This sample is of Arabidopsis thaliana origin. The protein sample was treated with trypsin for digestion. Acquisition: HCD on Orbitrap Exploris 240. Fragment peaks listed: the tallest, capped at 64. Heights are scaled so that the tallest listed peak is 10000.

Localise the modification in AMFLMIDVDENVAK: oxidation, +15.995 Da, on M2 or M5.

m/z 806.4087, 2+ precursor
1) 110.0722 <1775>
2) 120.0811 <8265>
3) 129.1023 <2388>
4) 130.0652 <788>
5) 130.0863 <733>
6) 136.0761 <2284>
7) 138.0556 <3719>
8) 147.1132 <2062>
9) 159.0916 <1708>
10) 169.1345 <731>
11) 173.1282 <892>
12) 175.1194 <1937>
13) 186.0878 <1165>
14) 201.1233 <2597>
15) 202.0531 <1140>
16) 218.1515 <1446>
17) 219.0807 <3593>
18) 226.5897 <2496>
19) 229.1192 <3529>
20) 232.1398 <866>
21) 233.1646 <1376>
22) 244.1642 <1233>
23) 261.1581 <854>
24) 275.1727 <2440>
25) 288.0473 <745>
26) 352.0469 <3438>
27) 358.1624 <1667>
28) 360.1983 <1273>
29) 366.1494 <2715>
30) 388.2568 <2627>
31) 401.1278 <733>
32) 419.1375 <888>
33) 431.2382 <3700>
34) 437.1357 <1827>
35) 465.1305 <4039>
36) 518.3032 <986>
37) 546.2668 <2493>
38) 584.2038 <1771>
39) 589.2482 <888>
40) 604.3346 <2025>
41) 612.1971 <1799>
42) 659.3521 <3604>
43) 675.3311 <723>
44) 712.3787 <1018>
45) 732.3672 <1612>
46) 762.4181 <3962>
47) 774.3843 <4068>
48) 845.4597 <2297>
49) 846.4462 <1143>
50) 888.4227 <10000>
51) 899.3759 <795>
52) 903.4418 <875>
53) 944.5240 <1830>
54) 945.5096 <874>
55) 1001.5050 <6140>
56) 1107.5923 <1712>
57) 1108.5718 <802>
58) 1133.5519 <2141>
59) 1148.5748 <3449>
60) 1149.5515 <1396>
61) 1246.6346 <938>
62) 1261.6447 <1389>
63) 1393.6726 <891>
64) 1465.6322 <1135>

M2 fits b2 at 219.0807, b3 at 366.1494 and y10 at 1133.5519; the alternative, M5, fails to. M2 is the modified position, so the peptide reads AM[Oxidation]FLMIDVDENVAK.

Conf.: 90%
Ion assignments:
mz,ion
147.1132,y1
218.1515,y2
675.3311,y6
1133.5519,y10
1246.6346,y11
219.0807,b2
366.1494,b3
129.1023,y1-H2O
130.0863,y1-NH3
201.1233,y2-NH3
774.3843,b7-CH4SO
120.0811,imm. F